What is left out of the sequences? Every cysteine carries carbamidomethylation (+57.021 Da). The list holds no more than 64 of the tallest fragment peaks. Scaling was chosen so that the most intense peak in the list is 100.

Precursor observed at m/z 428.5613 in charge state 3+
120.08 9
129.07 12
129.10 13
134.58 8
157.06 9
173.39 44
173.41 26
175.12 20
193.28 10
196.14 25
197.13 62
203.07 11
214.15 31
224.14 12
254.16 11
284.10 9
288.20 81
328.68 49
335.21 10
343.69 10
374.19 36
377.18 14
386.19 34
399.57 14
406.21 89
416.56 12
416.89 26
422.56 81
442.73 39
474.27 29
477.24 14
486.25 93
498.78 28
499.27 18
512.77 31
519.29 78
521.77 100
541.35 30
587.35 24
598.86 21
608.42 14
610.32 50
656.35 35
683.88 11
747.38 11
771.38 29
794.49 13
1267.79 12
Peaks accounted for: {"175.12": "y1", "214.15": "a2", "224.14": "b2-H2O", "328.68": "y6^2+", "374.19": "b7-H2O^2+", "377.18": "y7-H2O^2+", "386.19": "y7^2+", "406.21": "y4", "422.56": "p-H2O^3+", "442.73": "y8^2+", "486.25": "y9^2+", "512.77": "y10-H2O^2+", "519.29": "y5", "521.77": "y10^2+", "610.32": "b6-H2O", "656.35": "y6", "747.38": "b7-H2O", "771.38": "y7"}
Likeliest peptide: QIASLDHLSSGR [99%]
Modified residues: none; Precursor mass error: -0.7 ppm; Backbone bonds with an ion: 8 of 11; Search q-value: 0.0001; Source protein: Methanesulfonate monooxygenase (msuD, A0A0D8FYE5); Protein positions: 85-96; Precursor neutral mass: 1282.662 Da; Residues the ladder does not order: Q1-I2, S9-G11

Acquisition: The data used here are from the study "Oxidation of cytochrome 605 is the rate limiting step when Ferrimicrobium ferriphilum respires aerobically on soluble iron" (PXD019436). The sample was taken from Ferrimicrobium acidiphilum DSM 19497. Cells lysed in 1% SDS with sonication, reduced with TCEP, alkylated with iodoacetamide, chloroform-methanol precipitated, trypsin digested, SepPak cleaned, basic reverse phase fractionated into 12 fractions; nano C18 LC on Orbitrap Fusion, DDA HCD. Digested with trypsin. Which instrument and fragmentation? Orbitrap Fusion and HCD.